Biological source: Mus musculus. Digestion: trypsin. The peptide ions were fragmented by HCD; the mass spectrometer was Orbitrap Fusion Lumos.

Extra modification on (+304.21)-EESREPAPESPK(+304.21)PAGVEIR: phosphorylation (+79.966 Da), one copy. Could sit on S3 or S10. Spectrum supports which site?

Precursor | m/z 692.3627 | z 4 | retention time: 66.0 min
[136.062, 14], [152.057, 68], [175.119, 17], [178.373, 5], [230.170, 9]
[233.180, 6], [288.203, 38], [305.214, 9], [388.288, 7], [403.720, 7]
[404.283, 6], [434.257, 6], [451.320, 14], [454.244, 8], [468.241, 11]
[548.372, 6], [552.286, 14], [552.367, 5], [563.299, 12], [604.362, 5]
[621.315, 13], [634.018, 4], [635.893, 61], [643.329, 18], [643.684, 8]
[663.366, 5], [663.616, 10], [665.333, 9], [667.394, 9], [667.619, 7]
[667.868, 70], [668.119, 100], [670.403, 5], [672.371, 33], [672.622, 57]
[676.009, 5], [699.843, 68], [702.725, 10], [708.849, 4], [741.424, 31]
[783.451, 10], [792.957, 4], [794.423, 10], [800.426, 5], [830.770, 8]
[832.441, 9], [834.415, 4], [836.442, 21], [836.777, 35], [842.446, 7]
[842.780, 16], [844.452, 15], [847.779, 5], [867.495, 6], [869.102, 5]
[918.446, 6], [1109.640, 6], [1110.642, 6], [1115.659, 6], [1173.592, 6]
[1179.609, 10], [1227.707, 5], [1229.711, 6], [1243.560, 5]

The site of modification is S10; the peptide is (+304.21)-EESREPAPES(+79.97)PK(+304.21)PAGVEIR. The ion evidence from b5++ at 468.241, b7++ at 552.286 and b9++ at 665.333 matches a modified S10 and not a modification on S3.

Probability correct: 0.99
Ions assigned:
175.119: y1+
288.203: y2+
741.424: y7+
635.893: y9++
832.441: y12++
434.257: b1+
563.299: b2+
403.720: b4++
468.241: b5++
552.286: b7++
665.333: b9++
676.009: b12+++
670.403: y10-H3PO4++
783.451: y12-H3PO4++
867.495: y14-H3PO4++
918.446: b5-NH3+
699.843: b10-H3PO4++
667.868: precursor-H3PO4++++
454.244: internal REPA
305.214: cleaved tag
668.119: precursor-H3PO4++++ 13C